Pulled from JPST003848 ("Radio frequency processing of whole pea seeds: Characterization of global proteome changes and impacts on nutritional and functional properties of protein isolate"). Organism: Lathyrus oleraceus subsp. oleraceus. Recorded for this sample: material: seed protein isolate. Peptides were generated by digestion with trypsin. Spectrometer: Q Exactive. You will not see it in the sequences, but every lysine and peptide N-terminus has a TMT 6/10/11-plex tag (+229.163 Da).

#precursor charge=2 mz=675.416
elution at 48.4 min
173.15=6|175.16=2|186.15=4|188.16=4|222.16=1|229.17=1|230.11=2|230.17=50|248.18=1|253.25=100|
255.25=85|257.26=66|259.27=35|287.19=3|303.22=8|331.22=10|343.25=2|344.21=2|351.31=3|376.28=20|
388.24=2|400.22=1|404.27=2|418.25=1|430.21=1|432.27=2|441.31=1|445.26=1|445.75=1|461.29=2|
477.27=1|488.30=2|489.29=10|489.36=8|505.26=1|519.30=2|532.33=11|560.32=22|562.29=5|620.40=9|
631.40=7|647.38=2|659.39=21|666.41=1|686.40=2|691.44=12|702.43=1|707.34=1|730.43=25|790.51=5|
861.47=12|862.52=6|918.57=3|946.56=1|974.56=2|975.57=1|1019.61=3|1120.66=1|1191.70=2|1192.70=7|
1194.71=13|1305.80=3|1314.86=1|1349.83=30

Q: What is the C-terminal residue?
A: The residue is lysine (K).

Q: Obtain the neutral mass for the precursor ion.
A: 1348.817 Da, from (m/z − 1.00728) × 2.

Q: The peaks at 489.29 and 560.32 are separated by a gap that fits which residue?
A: Difference 71.03, in line with alanine (A) (residue mass 71.04).

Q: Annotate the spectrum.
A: y1 +K (376.28) | y2 +L (489.36) | y3 +M (620.40) | y4 +A (691.44) | y5 +V (790.51) | y7 +GA (918.57) | y8 +T (1019.61) | b1 +T (331.22) | b2 +T (432.27) | b3 +G (489.29) | b4 +A (560.32) | b5 +V (659.39) | b6 +A (730.43) | b7 +M (861.47) | b8 +L (974.56) | a1 (303.22) | a2 (404.27) | a3 (461.29) | a4 (532.33) | a5 (631.40) | a6 (702.43) | a8 (946.56) | prec-H2O^2+ (666.41) | prec (1349.83) | TGA internal (230.11) | tag ion (230.17)

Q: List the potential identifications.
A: {"TTGAVAMLK": "99%"}

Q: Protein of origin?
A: CCT-theta (KIW84_061193, A0A9D4W3Q5, Pisum sativum), residues 331 to 339.

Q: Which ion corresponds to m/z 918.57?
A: At m/z 918.57 the ion is y7, which denotes the last 7 residues (GAVAMLK), charge 1+.